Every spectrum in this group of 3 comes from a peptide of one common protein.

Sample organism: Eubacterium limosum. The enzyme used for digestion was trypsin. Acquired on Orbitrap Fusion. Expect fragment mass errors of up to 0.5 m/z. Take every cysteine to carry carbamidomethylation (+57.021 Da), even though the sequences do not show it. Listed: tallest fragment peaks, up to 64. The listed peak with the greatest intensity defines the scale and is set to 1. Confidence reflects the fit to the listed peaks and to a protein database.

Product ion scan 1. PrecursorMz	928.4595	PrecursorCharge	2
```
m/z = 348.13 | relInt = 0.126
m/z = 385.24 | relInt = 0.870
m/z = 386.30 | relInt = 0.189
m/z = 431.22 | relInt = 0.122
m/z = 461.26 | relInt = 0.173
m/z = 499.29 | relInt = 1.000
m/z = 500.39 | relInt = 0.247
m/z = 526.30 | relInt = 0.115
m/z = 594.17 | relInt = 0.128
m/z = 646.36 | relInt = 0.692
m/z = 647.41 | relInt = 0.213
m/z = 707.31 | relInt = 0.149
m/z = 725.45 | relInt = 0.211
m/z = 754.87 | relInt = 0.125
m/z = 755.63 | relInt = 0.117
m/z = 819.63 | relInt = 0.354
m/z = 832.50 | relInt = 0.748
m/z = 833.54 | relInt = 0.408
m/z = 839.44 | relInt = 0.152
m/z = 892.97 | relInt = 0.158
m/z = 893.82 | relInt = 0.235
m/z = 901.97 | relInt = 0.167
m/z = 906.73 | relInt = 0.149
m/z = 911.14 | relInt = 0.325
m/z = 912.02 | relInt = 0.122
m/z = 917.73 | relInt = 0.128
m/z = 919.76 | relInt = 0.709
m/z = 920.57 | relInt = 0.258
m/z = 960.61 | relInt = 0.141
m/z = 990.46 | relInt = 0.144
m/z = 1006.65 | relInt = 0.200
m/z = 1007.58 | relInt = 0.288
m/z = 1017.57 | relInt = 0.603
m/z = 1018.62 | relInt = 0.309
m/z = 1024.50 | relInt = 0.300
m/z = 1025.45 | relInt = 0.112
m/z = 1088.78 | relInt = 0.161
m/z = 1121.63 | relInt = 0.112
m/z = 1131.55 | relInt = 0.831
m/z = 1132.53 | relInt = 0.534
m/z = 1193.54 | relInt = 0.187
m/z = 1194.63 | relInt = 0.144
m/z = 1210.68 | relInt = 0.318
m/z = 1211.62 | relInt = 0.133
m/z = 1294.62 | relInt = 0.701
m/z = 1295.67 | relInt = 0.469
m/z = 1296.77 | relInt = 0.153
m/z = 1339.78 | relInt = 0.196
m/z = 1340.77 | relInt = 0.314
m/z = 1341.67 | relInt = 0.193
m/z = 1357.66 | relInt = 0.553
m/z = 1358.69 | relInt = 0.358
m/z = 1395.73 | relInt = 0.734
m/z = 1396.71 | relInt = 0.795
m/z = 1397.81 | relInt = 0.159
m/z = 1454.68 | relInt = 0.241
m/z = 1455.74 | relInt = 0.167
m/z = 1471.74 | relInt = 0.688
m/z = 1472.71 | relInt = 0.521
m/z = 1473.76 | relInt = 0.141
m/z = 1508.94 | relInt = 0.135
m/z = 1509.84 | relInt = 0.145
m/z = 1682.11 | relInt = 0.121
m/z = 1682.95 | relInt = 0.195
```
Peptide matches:
1. FAEITYNGQWFNPLR	high, 99%
Ion assignments: y3 = 385.24 | y4 = 499.29 | y5 = 646.36 | y6 = 832.50 | y7 = 960.61 | y8 = 1017.57 | y9 = 1131.55 | y10 = 1294.62 | y11 = 1395.73 | y12 = 1508.94 | y12^2 = 754.87 | y13^2 = 819.63 | b3 = 348.13 | b4 = 461.26 | b6 = 725.45 | b7 = 839.44 | b9 = 1024.50 | b10 = 1210.68 | b11 = 1357.66 | b12 = 1471.74 | b6-H2O = 707.31 | b10-NH3 = 1193.54 | b12-NH3 = 1454.68 | p-H2O^2 = 919.76 | y3 13C = 386.30 | y4 13C = 500.39 | y5 13C = 647.41 | y6 13C = 833.54 | y8 13C = 1018.62 | b9 13C = 1025.45 | y9 13C = 1132.53 | b10-NH3 13C = 1194.63 | b10 13C = 1211.62 | y10 13C = 1295.67 | b11 13C = 1358.69 | y11 13C = 1396.71 | b12-NH3 13C = 1455.74 | b12 13C = 1472.71 | y12 13C = 1509.84

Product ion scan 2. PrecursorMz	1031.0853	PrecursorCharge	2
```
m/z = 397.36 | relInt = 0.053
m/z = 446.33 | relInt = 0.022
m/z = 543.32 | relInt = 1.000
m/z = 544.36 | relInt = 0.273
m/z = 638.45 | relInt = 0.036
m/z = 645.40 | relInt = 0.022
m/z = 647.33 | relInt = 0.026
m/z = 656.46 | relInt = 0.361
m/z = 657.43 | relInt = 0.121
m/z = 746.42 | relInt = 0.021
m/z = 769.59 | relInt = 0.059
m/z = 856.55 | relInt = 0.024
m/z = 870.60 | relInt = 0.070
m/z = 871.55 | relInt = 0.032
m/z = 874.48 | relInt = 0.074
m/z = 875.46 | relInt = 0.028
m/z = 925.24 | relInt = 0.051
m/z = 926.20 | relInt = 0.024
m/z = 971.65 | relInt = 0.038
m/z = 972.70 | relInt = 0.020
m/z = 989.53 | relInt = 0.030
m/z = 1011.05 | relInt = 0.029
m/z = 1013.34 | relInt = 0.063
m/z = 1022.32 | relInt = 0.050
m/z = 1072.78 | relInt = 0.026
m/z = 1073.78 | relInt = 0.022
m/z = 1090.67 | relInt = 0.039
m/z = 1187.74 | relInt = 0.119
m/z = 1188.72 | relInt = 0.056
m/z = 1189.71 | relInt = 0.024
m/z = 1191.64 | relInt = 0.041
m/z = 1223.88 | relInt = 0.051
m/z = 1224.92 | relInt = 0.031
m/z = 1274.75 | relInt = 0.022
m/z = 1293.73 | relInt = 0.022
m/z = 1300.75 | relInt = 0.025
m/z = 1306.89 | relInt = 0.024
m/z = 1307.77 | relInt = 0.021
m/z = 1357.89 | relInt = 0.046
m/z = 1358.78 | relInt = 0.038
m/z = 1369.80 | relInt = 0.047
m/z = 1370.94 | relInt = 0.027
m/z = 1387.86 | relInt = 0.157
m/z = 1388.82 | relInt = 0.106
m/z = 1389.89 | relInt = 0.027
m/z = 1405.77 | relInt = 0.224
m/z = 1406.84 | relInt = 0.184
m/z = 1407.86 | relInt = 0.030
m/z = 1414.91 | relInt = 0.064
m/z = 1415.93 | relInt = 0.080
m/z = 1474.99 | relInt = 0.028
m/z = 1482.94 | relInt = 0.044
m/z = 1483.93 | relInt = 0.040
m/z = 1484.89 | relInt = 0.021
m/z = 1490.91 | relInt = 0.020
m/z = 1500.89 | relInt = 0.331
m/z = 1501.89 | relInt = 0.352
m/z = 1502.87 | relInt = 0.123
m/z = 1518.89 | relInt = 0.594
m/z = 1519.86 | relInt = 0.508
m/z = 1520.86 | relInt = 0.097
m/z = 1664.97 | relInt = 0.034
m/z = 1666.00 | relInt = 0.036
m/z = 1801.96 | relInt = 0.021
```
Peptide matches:
1. VILAYSGGLDTTTIIPWLK	high, 99%
Ion assignments: y3 = 446.33 | y4 = 543.32 | y5 = 656.46 | y6 = 769.59 | y7 = 870.60 | y9 = 1072.78 | y10 = 1187.74 | y11 = 1300.75 | y12 = 1357.89 | y13 = 1414.91 | y14 = 1501.89 | y15 = 1664.97 | y17^2 = 925.24 | b4 = 397.36 | b6 = 647.33 | b9 = 874.48 | b10 = 989.53 | b11 = 1090.67 | b12 = 1191.64 | b14 = 1405.77 | b15 = 1518.89 | b17 = 1801.96 | y5-H2O = 638.45 | b9-H2O = 856.55 | b13-H2O = 1274.75 | b14-H2O = 1387.86 | b15-H2O = 1500.89 | a15 = 1490.91 | p-H2O^2 = 1022.32 | y4 13C = 544.36 | y5 13C = 657.43 | y7 13C = 871.55 | b9 13C = 875.46 | y9 13C = 1073.78 | y10 13C = 1188.72 | y12 13C = 1358.78 | b14-H2O 13C = 1388.82 | b14 13C = 1406.84 | y14 13C = 1502.87 | b15 13C = 1519.86 | y15 13C = 1666.00

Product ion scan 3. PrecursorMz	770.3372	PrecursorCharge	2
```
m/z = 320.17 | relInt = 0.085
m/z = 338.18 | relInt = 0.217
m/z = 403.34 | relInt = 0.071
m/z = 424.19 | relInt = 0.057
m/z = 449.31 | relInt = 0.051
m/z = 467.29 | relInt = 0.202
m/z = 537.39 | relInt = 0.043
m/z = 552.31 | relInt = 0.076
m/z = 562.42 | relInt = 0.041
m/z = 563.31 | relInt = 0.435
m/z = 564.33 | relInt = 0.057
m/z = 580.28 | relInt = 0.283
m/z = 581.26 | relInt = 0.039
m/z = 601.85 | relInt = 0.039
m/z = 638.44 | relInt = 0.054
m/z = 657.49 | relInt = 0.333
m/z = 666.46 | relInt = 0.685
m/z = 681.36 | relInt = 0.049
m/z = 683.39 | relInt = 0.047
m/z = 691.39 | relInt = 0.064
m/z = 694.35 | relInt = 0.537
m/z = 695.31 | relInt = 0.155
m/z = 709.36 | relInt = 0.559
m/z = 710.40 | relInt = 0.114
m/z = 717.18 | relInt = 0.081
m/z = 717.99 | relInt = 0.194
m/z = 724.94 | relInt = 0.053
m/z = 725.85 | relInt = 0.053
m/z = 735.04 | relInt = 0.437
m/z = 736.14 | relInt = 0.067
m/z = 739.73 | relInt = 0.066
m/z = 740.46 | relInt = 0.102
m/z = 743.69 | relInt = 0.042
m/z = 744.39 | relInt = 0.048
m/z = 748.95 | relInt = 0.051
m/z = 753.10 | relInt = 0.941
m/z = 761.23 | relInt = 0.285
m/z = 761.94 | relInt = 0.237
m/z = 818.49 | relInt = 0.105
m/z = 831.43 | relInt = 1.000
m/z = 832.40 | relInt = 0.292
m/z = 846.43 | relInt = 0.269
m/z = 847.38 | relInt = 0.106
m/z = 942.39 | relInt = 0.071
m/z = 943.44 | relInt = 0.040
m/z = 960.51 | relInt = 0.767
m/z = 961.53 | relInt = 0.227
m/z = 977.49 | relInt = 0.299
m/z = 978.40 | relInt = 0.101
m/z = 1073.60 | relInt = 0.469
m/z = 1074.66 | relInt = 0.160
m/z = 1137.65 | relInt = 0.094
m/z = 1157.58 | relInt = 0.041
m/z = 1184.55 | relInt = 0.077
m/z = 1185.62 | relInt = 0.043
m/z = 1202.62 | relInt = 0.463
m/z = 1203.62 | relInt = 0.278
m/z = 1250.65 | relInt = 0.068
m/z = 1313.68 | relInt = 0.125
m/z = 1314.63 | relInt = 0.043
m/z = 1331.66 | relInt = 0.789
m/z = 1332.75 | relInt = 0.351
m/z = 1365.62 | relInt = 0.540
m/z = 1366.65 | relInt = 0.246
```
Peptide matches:
1. AHEELEHMCLDR	high, 99%
Ion assignments: y3 = 403.34 | y4 = 563.31 | y5 = 694.35 | y6 = 831.43 | y7 = 960.51 | y8 = 1073.60 | y8^2 = 537.39 | y9 = 1202.62 | y9^2 = 601.85 | y10 = 1331.66 | y10^2 = 666.46 | y11^2 = 735.04 | b3 = 338.18 | b4 = 467.29 | b5 = 580.28 | b6 = 709.36 | b7 = 846.43 | b8 = 977.49 | b9 = 1137.65 | b10 = 1250.65 | b11 = 1365.62 | b11^2 = 683.39 | y7-H2O = 942.39 | y9-H2O = 1184.55 | y10-H2O = 1313.68 | b3-H2O = 320.17 | b4-H2O = 449.31 | b5-H2O = 562.42 | b6-H2O = 691.39 | a5 = 552.31 | a6 = 681.36 | p-H2O^2 = 761.23 | y4 13C = 564.33 | b5 13C = 581.26 | y5 13C = 695.31 | b6 13C = 710.40 | y6 13C = 832.40 | b7 13C = 847.38 | y7 13C = 961.53 | b8 13C = 978.40 | y8 13C = 1074.66 | y9 13C = 1203.62 | y10 13C = 1332.75 | b11 13C = 1366.65

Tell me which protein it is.
Argininosuccinate synthase (argG, A0A1H0N1J3).

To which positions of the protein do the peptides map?
VILAYSGGLDTTTIIPWLK (6-24), AHEELEHMCLDR (285-296), FAEITYNGQWFNPLR (309-323).

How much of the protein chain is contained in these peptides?
Together they cover 46 out of 413 residues (11%).